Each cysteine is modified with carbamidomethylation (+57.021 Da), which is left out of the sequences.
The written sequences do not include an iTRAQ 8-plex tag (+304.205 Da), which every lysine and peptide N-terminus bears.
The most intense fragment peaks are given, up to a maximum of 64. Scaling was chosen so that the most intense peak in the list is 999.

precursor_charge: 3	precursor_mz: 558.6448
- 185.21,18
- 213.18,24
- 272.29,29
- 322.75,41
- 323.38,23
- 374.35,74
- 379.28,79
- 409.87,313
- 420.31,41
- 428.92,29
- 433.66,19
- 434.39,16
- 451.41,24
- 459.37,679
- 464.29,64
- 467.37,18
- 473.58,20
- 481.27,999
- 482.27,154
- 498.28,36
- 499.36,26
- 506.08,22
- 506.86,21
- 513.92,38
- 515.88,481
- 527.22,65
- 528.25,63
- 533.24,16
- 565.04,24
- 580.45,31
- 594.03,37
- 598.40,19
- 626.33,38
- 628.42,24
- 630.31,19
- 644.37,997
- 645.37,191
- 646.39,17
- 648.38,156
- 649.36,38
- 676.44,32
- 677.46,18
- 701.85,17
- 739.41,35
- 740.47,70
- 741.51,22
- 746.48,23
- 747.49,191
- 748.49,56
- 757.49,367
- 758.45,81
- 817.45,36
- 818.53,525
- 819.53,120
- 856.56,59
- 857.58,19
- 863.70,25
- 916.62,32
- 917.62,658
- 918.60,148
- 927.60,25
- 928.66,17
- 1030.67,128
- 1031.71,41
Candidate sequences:
1. DLDVAVLVGS(-18.01)M(+15.99)PR: fairly high, 85%
Chemical formula: C66[13C]7H124N19[15N]O22S | Theoretical neutral mass: 1672.9125 Da | Error: +0.0 ppm | Bonds covered: 8 of 12 | Neutral mass: 1672.913 Da | Residues the ladder does not order: L2-D3, V8-G9, S10-M11, P12-R13
Marked peaks: 644.37: y6, 459.37: b6(2+), 917.62: b6, 818.53: b5, 515.88: b7(2+), 757.49: y7, 409.87: b5(2+), 645.37: y6 isotope, 747.49: b4, 648.38: b3, 918.60: b6 isotope, 1030.67: b7, 819.53: b5 isotope, 758.45: y7 isotope, 379.28: y7(2+), 740.47: y7-NH3, 527.22: y5-H2O, 464.29: y9(2+), 856.56: y8, 748.49: b4 isotope, 322.75: y6(2+), 1031.71: b7 isotope, 420.31: b1, 513.92: y10(2+), 626.33: y6-H2O, 649.36: b3 isotope, 594.03: b9(2+), 739.41: y7-H2O, 272.29: y2, 428.92: y8(2+), 927.60: y9, 857.58: y8 isotope, 928.66: y9 isotope

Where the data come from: The sample was sourced from Rattus rattus. Conditions of this sample: material: INS-1E insulinoma cells; strain: INS-1E. Proteins were subjected to digestion with trypsin. Instrument: LTQ Orbitrap Velos; fragmentation: CID. Fragments were measured at unit resolution, so match them within 0.5 m/z.